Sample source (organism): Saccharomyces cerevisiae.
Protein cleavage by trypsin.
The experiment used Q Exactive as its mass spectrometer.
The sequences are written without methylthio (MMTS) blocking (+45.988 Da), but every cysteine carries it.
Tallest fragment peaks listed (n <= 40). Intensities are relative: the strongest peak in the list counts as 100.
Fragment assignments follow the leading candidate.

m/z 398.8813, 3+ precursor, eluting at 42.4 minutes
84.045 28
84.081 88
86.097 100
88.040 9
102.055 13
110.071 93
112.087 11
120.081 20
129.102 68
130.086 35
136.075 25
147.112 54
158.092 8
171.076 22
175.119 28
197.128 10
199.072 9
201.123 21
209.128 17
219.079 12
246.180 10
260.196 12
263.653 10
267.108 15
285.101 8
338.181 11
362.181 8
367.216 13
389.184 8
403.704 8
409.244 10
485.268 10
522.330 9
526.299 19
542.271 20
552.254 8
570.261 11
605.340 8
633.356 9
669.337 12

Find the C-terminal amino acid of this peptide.
The residue is lysine (K).

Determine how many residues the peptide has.
It contains 10 residues.

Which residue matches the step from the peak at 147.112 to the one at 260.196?
Between the peaks lies a gap of 113.084, matching leucine or isoleucine (L/I), for which the residue mass is 113.084.

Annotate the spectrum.
147.112 y1 +K, 260.196 y2 +L, 526.299 y4 +HE, 263.653 y4^2, 285.101 b2 +HM[Oxidation], 669.337 b6, 403.704 b7^2 +H, 129.102 y1-H2O, 130.086 y1-NH3, 552.254 b5-H2O, 605.340 b6-CH4SO, 267.108 internal HE, 84.045 immonium E-H2O, 84.081 immonium K-NH3, 86.097 immonium L/I, 102.055 immonium E, 110.071 immonium H

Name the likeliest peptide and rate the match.
HM[Oxidation]LTAVHELK, 99%

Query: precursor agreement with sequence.
The deviation from the calculated m/z of 398.8815 is -0.5 ppm.

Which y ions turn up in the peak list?
y1, y2 and y4.

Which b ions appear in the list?
b2, b6 and b7.